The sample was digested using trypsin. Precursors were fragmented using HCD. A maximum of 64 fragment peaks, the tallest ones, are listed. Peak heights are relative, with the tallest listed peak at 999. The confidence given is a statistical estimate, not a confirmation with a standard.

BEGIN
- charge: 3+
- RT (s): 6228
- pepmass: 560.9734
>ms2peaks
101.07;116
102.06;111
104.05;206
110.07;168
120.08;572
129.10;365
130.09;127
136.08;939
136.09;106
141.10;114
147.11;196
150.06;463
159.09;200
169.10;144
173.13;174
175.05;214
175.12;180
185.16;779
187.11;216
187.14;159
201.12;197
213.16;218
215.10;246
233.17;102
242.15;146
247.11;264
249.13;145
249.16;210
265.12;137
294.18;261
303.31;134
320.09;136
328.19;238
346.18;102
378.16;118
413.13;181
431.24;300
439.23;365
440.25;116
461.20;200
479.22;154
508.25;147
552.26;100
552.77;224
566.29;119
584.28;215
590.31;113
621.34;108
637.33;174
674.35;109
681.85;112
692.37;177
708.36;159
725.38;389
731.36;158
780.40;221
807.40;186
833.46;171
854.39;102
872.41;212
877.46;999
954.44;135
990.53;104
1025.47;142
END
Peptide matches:
  LVDVYTLPSYVHFK, probability 99%
Modifications: none
Monoisotopic mass: 1679.8923 Da
Matched intensity: 45%
Cleavages seen: 9 of 13
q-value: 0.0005
Observed mass: 1679.898 Da
Stretches of unproven order: L1-V2, V4-Y5, S9-V11
Fragment assignments: 877.46 (y7) | 136.08 (immonium Y) | 185.16 (a2) | 120.08 (immonium F) | 129.10 (y1-18) | 439.23 (y7(2+)) | 431.24 (y3) | 294.18 (y2) | 328.19 (b3) | 780.40 (y6) | 213.16 (b2) | 584.28 (int(PSYVH)) | 147.11 (y1) | 110.07 (immonium H) | 130.09 (y1-17) | 378.16 (int(DVY)) | 590.31 (b5) | 990.53 (y8)